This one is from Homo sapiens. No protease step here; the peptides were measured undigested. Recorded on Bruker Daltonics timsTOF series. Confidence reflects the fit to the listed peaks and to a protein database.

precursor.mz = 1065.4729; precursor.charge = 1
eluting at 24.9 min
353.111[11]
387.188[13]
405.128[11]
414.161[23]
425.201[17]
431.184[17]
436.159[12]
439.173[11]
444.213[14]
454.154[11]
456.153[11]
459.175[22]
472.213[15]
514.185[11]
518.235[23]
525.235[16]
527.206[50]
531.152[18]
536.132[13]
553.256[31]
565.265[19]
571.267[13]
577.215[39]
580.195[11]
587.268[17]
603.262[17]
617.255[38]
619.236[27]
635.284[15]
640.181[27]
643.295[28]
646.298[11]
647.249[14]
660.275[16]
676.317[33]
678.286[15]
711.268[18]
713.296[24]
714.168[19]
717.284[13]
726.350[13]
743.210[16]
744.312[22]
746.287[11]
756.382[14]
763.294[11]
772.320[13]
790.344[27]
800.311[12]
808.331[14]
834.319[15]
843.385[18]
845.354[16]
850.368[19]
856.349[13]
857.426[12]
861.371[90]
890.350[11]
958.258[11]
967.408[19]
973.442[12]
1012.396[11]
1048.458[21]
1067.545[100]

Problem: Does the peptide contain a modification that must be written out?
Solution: Nope.

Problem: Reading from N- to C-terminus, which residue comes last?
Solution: Tryptophan, written W.

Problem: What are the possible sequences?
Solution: SETISASNAW (0.99)

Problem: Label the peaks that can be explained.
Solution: b5 at 518.235 | b6-H2O at 571.267 | y6-H2O at 617.255 | y6 at 635.284 | b7 at 676.317 | b8-H2O at 772.320 | b8 at 790.344 | b9-H2O at 843.385 | b9 at 861.371 | p-NH3 at 1048.458